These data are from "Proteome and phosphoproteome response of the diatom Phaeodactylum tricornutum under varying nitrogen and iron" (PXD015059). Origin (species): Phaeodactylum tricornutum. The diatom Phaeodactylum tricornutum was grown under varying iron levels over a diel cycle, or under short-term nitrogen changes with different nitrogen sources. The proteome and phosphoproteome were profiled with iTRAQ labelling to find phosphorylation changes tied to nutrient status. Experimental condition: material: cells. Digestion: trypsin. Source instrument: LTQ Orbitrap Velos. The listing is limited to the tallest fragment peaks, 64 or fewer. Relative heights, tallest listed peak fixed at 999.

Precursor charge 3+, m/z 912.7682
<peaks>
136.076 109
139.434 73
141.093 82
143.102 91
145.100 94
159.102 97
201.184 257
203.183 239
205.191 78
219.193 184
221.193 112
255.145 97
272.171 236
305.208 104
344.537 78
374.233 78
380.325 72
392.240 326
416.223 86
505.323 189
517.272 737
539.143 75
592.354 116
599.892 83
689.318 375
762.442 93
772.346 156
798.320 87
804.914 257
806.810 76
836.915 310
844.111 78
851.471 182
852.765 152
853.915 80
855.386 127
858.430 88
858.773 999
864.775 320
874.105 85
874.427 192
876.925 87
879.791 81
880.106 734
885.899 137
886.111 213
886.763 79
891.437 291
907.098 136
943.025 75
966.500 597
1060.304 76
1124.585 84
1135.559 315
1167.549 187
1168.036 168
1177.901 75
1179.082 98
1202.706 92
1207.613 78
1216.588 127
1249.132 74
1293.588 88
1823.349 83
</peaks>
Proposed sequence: (itraq8)-SISTSADGTYK(itraq8)M(ox)T(ph)GDTGSPR, 0.90; alternatively (itraq8)-SISTSADGT(ph)YK(itraq8)M(ox)TGDTGSPR, 0.10
Modifications: an iTRAQ 8-plex tag on the N-terminus, an iTRAQ 8-plex tag on K11, oxidation on M12 and phosphorylation on T13
Chemical formula: C96[13C]14H183N30[15N]2O44PS
Theoretical neutral mass: 2735.2935 Da
From protein: Protein kinase domain-containing protein (PHATR_7088, B5Y4H6)
Measured neutral mass: 2735.283 Da
Explained peaks, assuming the first:
m/z 272.171: y2 +PR
m/z 416.223: y4 +GS
m/z 517.272: y5 +T
m/z 689.318: y7 +GD
m/z 885.899: y13++
m/z 392.240: b1 +(itraq8)-S
m/z 505.323: b2 +I
m/z 592.354: b3 +S
m/z 851.471: b6 +TSA
m/z 966.500: b7 +D
m/z 1124.585: b9 +GT
m/z 255.145: y2-NH3
m/z 772.346: y8-H3PO4
m/z 836.915: y13-H3PO4++
m/z 880.106: precursor-H3PO4+++
m/z 891.437: precursor-CH4SO+++
m/z 907.098: precursor-NH3+++
m/z 136.076: Y immonium